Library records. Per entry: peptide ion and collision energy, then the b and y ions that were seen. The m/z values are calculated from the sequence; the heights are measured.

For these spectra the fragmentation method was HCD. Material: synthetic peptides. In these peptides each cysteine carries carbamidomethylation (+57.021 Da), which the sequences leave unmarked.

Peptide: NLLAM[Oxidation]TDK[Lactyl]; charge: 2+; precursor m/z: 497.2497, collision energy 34
228.134 66 b2
412.255 16 b4
653.281 100 y5
766.365 100 y6
879.449 31 y7

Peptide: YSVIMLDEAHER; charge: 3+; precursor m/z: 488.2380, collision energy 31
175.119 76 y1
251.103 67 b2
304.162 22 y2
321.154 9 y5 2+
350.171 7 b3
378.667 16 y6 2+
435.209 32 y7 2+
441.220 17 y3
463.255 2 b4
500.729 28 y8 2+
512.258 36 y4
557.271 26 y9 2+
641.300 39 y5
650.322 21 y11 2+
756.327 80 y6
869.411 100 y7
1000.452 68 y8
1113.536 3 y9

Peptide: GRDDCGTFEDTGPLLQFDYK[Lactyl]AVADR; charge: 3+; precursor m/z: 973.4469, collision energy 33
175.119 100 y1
361.183 13 y3
531.289 17 y5
894.468 17 y7
1009.495 21 y8
1156.563 31 y9
1284.622 22 y10

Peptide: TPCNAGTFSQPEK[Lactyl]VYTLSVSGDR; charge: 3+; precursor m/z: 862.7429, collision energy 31
175.119 23 y1
199.108 11 b2
347.167 16 y3
367.196 1 y7 2+
434.199 32 y4
533.268 20 y5
544.218 3 b5
601.240 11 b6
620.300 51 y6
648.843 2 y11 2+
733.384 31 y7
761.891 26 y13 2+
834.432 50 y8
869.436 3 y15 2+
876.898 1 b15 2+
983.964 1 b17 2+
993.494 1 y17 2+
997.495 100 y9
1027.480 1 b18 2+
1057.524 8 y19 2+
1096.563 45 y10
1120.531 1 b20 2+
1161.499 1 b11
1243.087 1 y22 2+
1290.542 2 b12
1296.679 7 y11
1425.722 3 y12
1522.775 12 y13

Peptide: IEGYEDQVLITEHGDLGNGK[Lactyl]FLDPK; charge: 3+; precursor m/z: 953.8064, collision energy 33
147.113 11 y1
243.134 27 b2
244.166 100 y2
300.155 20 b3
359.193 4 y3
463.219 2 b4
472.277 3 y4
592.261 1 b5
619.345 4 y5
707.288 1 b6
735.373 3 y13 2+
819.461 1 y6
835.347 1 b7
850.418 3 y15 2+
876.483 2 y7
906.960 3 y16 2+
934.415 2 b8
963.502 4 y17 2+
990.525 1 y8
1013.036 1 y18 2+
1047.547 4 y9
1077.066 2 y19 2+
1134.579 2 y20 2+
1160.631 4 y10
1194.571 1 b21 2+
1199.100 2 y21 2+
1275.658 2 y11
1280.632 1 y22 2+
1309.143 3 y23 2+
1332.679 7 y12
1373.664 1 y24 2+
1469.738 4 y13
1598.781 2 y14
1699.829 4 y15
1812.913 2 y16
1925.997 1 y17

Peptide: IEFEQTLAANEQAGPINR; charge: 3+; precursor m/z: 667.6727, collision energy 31
175.119 35 y1
243.134 69 b2
250.153 19 y4 2+
278.664 3 y5 2+
289.162 16 y2
314.182 4 y6 2+
378.212 3 y7 2+
390.202 13 b3
402.246 4 y3
499.299 43 y4
519.245 8 b4
556.320 100 y5
570.791 1 y11 2+
627.357 92 y6
647.304 3 b5
748.351 15 b6
755.416 32 y7
861.435 10 b7
884.458 14 y8
932.472 4 b8
998.501 8 y9
1003.509 3 b9
1069.538 10 y10
1140.576 5 y11
1246.595 2 b11
1253.660 1 y12
1482.766 1 y14
1502.712 1 b14

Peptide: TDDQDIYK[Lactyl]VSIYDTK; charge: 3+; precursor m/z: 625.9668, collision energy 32
147.113 83 y1
217.082 21 b2
248.160 89 y2
332.109 15 b3
363.187 62 y3
363.687 5 y6 2+
413.221 16 y7 2+
460.167 10 b4
526.251 62 y4
575.194 35 b5
575.767 4 b9 2+
651.353 4 y10 2+
688.278 47 b6
726.367 100 y6
825.435 69 y7
830.409 5 y13 2+
851.342 52 b7
865.394 42 b14 2+
1025.551 41 y8
1051.458 16 b8
1188.615 2 y9

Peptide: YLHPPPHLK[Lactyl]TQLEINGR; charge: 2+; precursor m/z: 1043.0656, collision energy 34
175.119 19 y1
232.140 12 y2
414.214 61 b3
459.267 9 y4
588.310 6 y5
690.883 23 y11 2+
701.394 6 y6
739.410 20 y12 2+
787.936 69 y13 2+
829.453 6 y7
836.462 100 y14 2+
842.431 15 b7
930.500 19 y8
1130.616 16 y9
1243.700 17 y10
1380.759 6 y11
1477.812 37 y12
1574.865 39 y13
1671.918 59 y14

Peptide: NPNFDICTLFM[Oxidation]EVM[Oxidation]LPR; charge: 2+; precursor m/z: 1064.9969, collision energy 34
175.119 30 y1
212.103 29 b2
272.172 35 y2
326.146 100 b3

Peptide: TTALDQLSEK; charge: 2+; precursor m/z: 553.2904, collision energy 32
147.113 25 y1
203.103 90 b2
274.140 21 b3
276.155 8 y2
363.187 30 y3
416.724 6 y7 2+
476.271 11 y4
502.251 1 b5
604.330 13 y5
630.309 1 b6
719.357 59 y6
832.441 64 y7
903.478 100 y8
1004.526 11 y9

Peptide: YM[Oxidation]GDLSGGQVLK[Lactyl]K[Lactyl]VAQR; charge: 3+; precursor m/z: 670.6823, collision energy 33
175.119 41 y1
303.178 28 y2
311.106 6 b2
374.215 42 y3
437.261 11 y6 2+
473.283 44 y4
483.154 11 b4
493.803 8 y7 2+
596.238 5 b5
673.399 100 y5
683.271 7 b6
740.292 5 b7
797.313 4 b8
873.515 80 y6
925.372 23 b9
986.599 64 y7
1024.440 13 b10
1085.668 18 y8
1137.525 8 b11
1337.641 5 b12

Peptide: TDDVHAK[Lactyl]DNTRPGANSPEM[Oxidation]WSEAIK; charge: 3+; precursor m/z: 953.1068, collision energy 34
147.113 76 y1
217.082 37 b2
260.197 47 y2
331.234 30 y3
332.109 100 b3
568.236 54 b5
639.273 30 b6
733.388 16 y6
839.389 30 b7
876.401 40 b16 2+
952.452 51 y17 2+
989.448 43 b18 2+
1062.966 43 b19 2+
1145.542 47 y20 2+
1214.072 21 y21 2+

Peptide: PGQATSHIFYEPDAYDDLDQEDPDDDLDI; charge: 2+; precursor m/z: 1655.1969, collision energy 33
679.316 100 b7
792.400 52 b8
802.346 64 y7
939.468 41 b9
1231.574 96 b11

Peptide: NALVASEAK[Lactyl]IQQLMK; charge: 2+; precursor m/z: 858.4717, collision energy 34
147.113 19 y1
186.087 47 b2
278.153 12 y2
299.171 100 b3
391.237 8 y3
398.240 13 b4
469.277 3 b5
519.296 13 y4
624.337 3 y10 2+
647.354 21 y5
685.352 3 b7
760.439 19 y6
960.555 12 y7
1031.592 20 y8
1160.634 9 y9
1247.666 25 y10
1318.703 32 y11
1417.772 17 y12